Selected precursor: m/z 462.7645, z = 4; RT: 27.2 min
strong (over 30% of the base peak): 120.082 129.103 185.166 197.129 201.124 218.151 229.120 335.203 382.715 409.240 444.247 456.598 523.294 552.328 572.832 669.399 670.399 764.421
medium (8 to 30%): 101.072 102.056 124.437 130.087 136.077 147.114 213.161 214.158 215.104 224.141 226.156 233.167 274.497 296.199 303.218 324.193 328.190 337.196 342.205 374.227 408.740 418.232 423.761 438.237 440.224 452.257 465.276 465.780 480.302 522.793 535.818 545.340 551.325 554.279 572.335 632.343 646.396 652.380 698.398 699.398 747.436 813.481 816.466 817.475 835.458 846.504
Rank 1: KLGFADEQIVTTLEKR (confidence 90%)
Molecular formula: C82H138N22O26; Theoretical neutral mass: 1847.0153 Da; Precursor error: +7.4 ppm; Protein: Hydrogenase (C3Y92_00585, A0A4P6HHI9); Residues: 226-241; Observed mass: 1847.029 Da; Residues the ladder does not order: K1-D6, E7-Q8, L13-E14, K15-R16
Interpreted peaks:
Q immonium	101.072
E immonium	102.056
F immonium	120.082
y2	303.218
y6(2+)	374.227
y7(2+)	423.761
y8(2+)	480.302
y9-NH3(2+)	535.818
y4	545.340
b6	632.343
y5	646.396
y6	747.436
b14-H2O(2+)	764.421
y7	846.504

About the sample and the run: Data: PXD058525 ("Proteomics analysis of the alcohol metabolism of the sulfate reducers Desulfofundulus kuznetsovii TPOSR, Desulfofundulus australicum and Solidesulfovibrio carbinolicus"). Experimental condition: material: cells; genotype: wild type; treatment: electron donor: ethanol; dose: 20 mM; medium: sulfate basal medium with cobalt and vitamin B12; time: mid-exponential phase. Digestion was done with trypsin. The spectra come from Orbitrap Exploris 480, and fragmentation was by HCD.